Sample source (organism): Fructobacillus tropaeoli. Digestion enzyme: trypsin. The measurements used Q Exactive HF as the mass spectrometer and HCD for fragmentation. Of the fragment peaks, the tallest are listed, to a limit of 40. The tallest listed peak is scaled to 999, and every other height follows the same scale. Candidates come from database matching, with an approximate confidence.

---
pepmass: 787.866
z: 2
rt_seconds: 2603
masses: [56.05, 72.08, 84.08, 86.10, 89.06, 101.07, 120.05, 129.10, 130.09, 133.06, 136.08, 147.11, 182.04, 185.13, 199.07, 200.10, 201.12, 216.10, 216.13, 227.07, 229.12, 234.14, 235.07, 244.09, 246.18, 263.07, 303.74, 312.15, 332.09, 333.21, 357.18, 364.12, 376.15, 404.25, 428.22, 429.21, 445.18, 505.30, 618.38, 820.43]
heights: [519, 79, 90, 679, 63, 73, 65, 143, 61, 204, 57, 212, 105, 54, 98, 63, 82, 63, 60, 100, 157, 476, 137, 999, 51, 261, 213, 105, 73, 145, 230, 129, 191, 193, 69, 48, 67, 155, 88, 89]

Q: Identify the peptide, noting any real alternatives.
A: LDM(+15.99)SEYSDLTAVSK 99%

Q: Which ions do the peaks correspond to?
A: 72.08: imm. V; 84.08: imm. K-NH3; 86.10: imm. L/I; 129.10: y1-H2O; 130.09: y1-NH3; 136.08: imm. Y; 147.11: y1; 201.12: a2; 216.13: y2-H2O; 229.12: b2; 234.14: y2; 235.07: internal M(+15.99)S; 263.07: internal DM(+15.99); 312.15: b3-CH4SO; 333.21: y3; 364.12: internal M(+15.99)SE; 376.15: b3; 404.25: y4; 505.30: y5; 618.38: y6; 820.43: y8